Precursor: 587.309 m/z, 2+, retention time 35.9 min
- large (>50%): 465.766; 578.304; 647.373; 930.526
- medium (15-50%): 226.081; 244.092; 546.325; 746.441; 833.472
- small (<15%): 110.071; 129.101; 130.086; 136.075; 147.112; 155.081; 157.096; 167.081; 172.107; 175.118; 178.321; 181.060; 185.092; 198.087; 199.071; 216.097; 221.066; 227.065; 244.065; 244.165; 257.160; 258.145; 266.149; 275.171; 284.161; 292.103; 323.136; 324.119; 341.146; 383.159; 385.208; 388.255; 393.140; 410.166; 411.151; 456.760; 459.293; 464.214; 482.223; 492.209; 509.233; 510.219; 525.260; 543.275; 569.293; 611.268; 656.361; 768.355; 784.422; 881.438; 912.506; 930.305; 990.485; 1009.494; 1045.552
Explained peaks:
y1-H2O 129.101
y1-NH3 130.086
y1 147.112
int(PS-CO) 157.096
int(PS-H2O) 167.081
int(PS) 185.092
a2 216.097
b2-H2O 226.081
b2-NH3 227.065
b2 244.092
y2-H2O 257.160
y2-NH3 258.145
int(PSV-H2O) 266.149
y2 275.171
int(PSV) 284.161
b3-H2O 323.136
b3-NH3 324.119
b3 341.146
int(PSVT) 385.208
y3 388.255
b4-H2O 410.166
b4-NH3 411.151
y9-H2O²⁺ 456.760
y4 459.293
y9²⁺ 465.766
b5-H2O 509.233
b5-NH3 510.219
int(PSVTSA) 543.275
y5 546.325
p-H2O²⁺ 578.304
b6-NH3 611.268
y6 647.373
y7 746.441
b8-H2O 768.355
y8 833.472
b9-H2O 881.438
y9 930.526
b10-H2O 1009.494
y10 1045.552
Likeliest peptide: QDPSVTSALQK (99%)
Monoisotopic mass: 1172.6037 Da; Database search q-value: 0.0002; Neutral mass: 1172.603 Da; Order taken from the database: none

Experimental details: The study's record names Yarrowia lipolytica and Rhodotorula toruloides. Recorded for this sample: strain: IFO0880; material: cells; method: label-free data-dependent acquisition, Orbitrap Fusion Lumos. The protease used was trypsin. Fragmented using HCD.